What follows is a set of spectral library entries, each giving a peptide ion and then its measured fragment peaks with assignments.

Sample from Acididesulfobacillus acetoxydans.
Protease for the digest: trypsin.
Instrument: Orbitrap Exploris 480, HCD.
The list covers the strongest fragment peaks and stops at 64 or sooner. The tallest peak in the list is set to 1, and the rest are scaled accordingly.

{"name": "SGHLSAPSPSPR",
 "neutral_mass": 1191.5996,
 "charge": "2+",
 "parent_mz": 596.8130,
 "peak_mz": [110.072,120.081,129.103,134.611,141.747,175.120,207.115,235.146,239.903,251.152,254.446,282.121,310.176,397.733,481.992,496.898,511.603,524.786,537.254,553.284,569.282,587.804,588.297,588.783,617.296,640.345,647.288,689.385,690.813,711.375,734.328,777.843,798.419,799.410,821.362,911.504,932.473],
 "intensity": [0.37,1.00,0.53,0.17,0.16,0.33,0.23,0.31,0.16,0.19,0.19,0.62,0.19,0.16,0.16,0.17,0.16,0.21,0.31,0.22,0.21,0.38,0.27,0.71,0.33,0.62,0.45,0.18,0.38,0.27,0.33,0.59,0.95,0.44,0.66,0.35,0.46],
 "assignment": ["imm. H","","","","","y1","","","","","","b3","","","","","","y10 2+","","y11 2+","","prec-H2O 2+","prec-NH3 2+","","","y6","","","","y7","","","y8","","","y9",""]}
Certainty: 99%

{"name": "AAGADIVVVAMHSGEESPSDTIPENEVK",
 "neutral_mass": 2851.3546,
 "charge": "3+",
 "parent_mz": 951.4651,
 "peak_mz": [115.087,129.104,143.082,147.113,173.496,186.493,200.104,204.524,213.929,240.825,243.146,244.094,246.184,290.854,315.131,357.177,368.160,386.170,454.231,458.071,470.190,471.258,485.236,499.259,569.262,596.139,598.318,614.811,697.386,698.348,715.365,796.479,804.464,828.443,863.384,869.140,871.450,875.112,896.126,915.499,923.441,927.923,928.426,929.492,945.821,993.446,1010.521,1028.936,1044.546,1078.503,1128.022,1128.542,1131.590,1168.577,1177.570,1218.095,1228.615,1291.631,1355.663,1356.112],
 "intensity": [0.13,0.12,0.21,0.10,0.06,0.07,0.22,0.07,0.06,0.06,0.12,0.16,0.14,0.06,0.11,0.07,0.12,0.25,0.08,0.06,0.12,0.11,0.08,0.21,0.11,0.07,0.13,0.13,0.09,0.08,1.00,0.07,0.07,0.11,0.07,0.08,0.08,0.08,0.12,0.09,0.15,0.10,0.17,0.10,0.10,0.09,0.08,0.08,0.08,0.18,0.33,0.27,0.08,0.07,0.37,0.08,0.20,0.15,0.14,0.08],
 "assignment": ["a2","y1-H2O","b2","y1","","","b3","","","","","int EN","y2","","int AGAD","int GADI","b5-H2O","b5","int IPEN","","int PENE","y4-H2O","","b6","int PENEV","","b7","y11 2+","b8","y6-NH3","y6","","","y7","","","","","","","","y17 2+","y17 2+ M+1","y8","","y18 2+","","","y9","y20 2+","y21 2+","","","y22-H2O 2+","y22 2+","","y11","y24 2+","y26 2+",""]}
Certainty: 99%

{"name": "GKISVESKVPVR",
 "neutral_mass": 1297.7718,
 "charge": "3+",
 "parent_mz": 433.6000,
 "peak_mz": [102.056,120.081,129.103,130.088,136.076,147.114,159.114,169.099,175.120,186.125,187.109,198.125,201.125,209.094,216.137,226.121,227.104,235.145,243.146,247.109,260.199,261.202,281.202,299.211,309.194,316.153,340.190,342.216,354.218,371.242,374.234,399.241,407.747,412.210,415.241,417.261,421.915,427.586,429.235,457.281,470.314,474.594,478.782,489.245,490.244,500.796,504.292,528.316,557.338,568.316,597.362,598.408,602.334,603.328,617.379,638.346,681.395,685.441,730.456,752.397,766.400,814.484,859.507,956.548],
 "intensity": [0.08,0.05,1.00,0.05,0.17,0.08,0.06,0.06,0.17,0.21,0.04,0.05,0.04,0.06,0.05,0.05,0.07,0.05,0.05,0.08,0.11,0.22,0.04,0.05,0.04,0.04,0.04,0.11,0.04,0.43,0.04,0.04,0.05,0.11,0.05,0.05,0.04,0.04,0.04,0.07,0.17,0.04,0.23,0.04,0.04,0.26,0.35,0.07,0.23,0.10,0.04,0.05,0.05,0.12,0.25,0.06,0.07,0.13,0.10,0.06,0.06,0.15,0.05,0.05],
 "assignment": ["imm. E","","","","","","","b2-NH3","y1","b2","","","","","","","","","","","","","b3-H2O","b3","","int SVE","","","y3-NH3","y3","","","y7 2+","","b8 2+","","","","int ISVE","y8 2+","y4","","","","","y9 2+","","","y10 2+","","","y5","","","","","","y6","","","","y7","",""]}
Certainty: 99%

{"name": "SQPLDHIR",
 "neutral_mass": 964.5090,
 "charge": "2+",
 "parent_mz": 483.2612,
 "peak_mz": [102.056,105.066,112.087,115.087,116.071,129.103,136.076,140.083,156.113,157.110,158.093,171.150,175.120,181.062,200.140,216.099,223.108,253.168,255.108,271.177,272.137,288.204,290.148,315.179,370.136,375.721,376.217,384.727,387.164,417.246,425.262,434.265,443.229,451.212,454.210,462.727,474.731,475.224,533.198,540.289,547.308,550.228,570.298,580.311,618.339,634.249,651.275,653.372,662.241,678.294,679.120,679.271,679.429,695.338,747.332,750.428,764.362,765.417,768.449,775.329,792.358,793.346,810.367,907.418],
 "intensity": [0.04,0.07,0.07,0.04,0.04,0.15,0.03,0.02,0.03,0.04,0.14,0.04,0.40,0.03,0.03,0.06,0.03,0.02,0.03,0.10,0.09,0.72,0.02,0.03,0.06,0.08,0.02,0.02,0.38,0.02,0.04,0.02,0.02,0.02,0.10,0.03,0.10,0.76,0.04,0.02,0.02,0.16,0.02,0.34,0.04,0.06,0.25,0.02,0.14,0.02,0.03,1.00,0.02,0.16,0.02,0.20,0.15,0.06,0.10,0.04,0.22,0.03,0.23,0.12],
 "assignment": ["","","imm. R-NH3","","","","","","","y1-H2O","y1-NH3","","y1","","","b2","","","","y2-NH3","","y2","","","","y6 2+","","","","","y3","","","","","","","","","y4","","","","","","","","y5","","","","","","","","y6","","","","","","","",""]}
Certainty: 90%